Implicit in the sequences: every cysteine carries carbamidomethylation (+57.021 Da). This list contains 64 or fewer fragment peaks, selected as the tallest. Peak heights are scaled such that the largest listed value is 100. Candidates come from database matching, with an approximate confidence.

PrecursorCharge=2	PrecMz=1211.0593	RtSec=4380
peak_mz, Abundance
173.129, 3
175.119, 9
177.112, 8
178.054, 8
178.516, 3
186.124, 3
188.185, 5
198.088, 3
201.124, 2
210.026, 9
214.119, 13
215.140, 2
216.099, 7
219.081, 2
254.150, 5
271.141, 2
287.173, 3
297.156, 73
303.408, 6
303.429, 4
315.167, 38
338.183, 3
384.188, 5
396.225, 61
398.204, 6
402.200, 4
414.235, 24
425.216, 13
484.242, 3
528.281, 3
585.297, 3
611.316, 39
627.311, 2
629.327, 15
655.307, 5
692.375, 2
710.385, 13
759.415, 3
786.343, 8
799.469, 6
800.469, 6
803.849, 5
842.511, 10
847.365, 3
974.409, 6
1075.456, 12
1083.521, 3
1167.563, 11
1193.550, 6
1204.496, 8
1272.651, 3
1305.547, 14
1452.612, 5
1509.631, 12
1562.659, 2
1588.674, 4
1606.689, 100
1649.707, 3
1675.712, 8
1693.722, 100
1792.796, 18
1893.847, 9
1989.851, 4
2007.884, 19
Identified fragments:
mz,ion
173.129,int TV-CO
175.119,y1
186.124,a2
198.088,int NT-H2O
201.124,int TV
214.119,b2
215.140,int IT
216.099,int NT
287.173,a3
297.156,b3-H2O
315.167,b3
338.183,y2
396.225,b4-H2O
402.200,int NTVS
414.235,b4
425.216,y3
528.281,b5
611.316,b6-H2O
629.327,b6
655.307,y5
710.385,b7-H2O
786.343,y6
803.849,y14^2+
847.365,y15^2+
974.409,y8
1075.456,y9
1204.496,y10
1305.547,y11
1452.612,y12
1509.631,y13
1588.674,y14-H2O
1606.689,y14
1675.712,y15-H2O
1693.722,y15
1792.796,y16
1893.847,y17
2007.884,y18
Sequence: [Carbamyl]-GITVNTVSPGFTETGMMTESYR
Probability correct: 90%
Modified residues: carbamylation on the N-terminus
Calculated mass: 2420.0988 Da
Precursor error: +2.2 ppm
Bond coverage: 18 of 21
Precursor neutral mass: 2420.104 Da

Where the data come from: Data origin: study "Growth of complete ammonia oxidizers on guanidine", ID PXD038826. Sample source (organism): Candidatus Nitrospira inopinata. The digestion used trypsin. Spectra were acquired by HCD fragmentation; the instrument was Q Exactive HF.